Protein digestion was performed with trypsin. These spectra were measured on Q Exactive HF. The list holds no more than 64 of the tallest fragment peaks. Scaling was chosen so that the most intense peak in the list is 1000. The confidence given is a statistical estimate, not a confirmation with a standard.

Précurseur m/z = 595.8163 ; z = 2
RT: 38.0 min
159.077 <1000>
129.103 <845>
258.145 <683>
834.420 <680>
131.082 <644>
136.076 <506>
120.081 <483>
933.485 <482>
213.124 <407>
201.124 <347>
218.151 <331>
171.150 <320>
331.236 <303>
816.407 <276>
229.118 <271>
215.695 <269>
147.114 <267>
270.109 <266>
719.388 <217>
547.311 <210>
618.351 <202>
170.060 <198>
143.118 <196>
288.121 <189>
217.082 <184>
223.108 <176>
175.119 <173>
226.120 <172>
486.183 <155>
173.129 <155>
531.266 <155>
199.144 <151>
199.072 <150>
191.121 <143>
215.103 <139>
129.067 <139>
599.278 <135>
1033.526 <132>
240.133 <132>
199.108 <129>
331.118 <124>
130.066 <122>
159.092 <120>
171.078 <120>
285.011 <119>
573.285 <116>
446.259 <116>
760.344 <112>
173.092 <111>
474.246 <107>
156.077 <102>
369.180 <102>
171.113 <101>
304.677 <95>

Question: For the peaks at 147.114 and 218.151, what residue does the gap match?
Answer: The distance between the peaks is 71.037, which fits the residue mass of alanine (A), 71.037.

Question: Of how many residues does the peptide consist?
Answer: 12 amino acid residues.

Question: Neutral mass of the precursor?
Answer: Evaluating 2 × (m/z − 1.00728) gives 1189.618 Da.

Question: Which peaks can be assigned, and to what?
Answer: 147.114 [y1] | 218.151 [y2] | 331.236 [y3] | 446.259 [y4] | 547.311 [y5] | 618.351 [y6] | 719.388 [y7] | 834.420 [y8] | 933.485 [y9] | 159.077 [b2] | 258.145 [b3] | 573.285 [b6] | 129.103 [y1-18] | 201.124 [y2-17] | 816.407 [y8-18] | 240.133 [b3-18] | 131.082 [a2] | 143.118 [internal AV-28] | 171.113 [internal AV] | 171.150 [internal VV-28] | 173.092 [internal TA] | 199.072 [internal DT-18] | 199.144 [internal VV] | 215.103 [internal VD] | 217.082 [internal DT] | 229.118 [internal DL] | 270.109 [internal DTA-18] | 288.121 [internal DTA]

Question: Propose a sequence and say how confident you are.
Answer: SAVVDTATDLAK - 99%

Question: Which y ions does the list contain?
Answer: y1, y2, y3, y4, y5, y6, y7, y8 and y9.

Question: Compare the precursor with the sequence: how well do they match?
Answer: Calc. m/z 595.8168, error -0.8 ppm.

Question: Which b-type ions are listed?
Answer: b2, b3 and b6.

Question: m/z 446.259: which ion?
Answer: m/z 446.259 corresponds to y4, i.e. the last 4 residues (DLAK), charge 1+.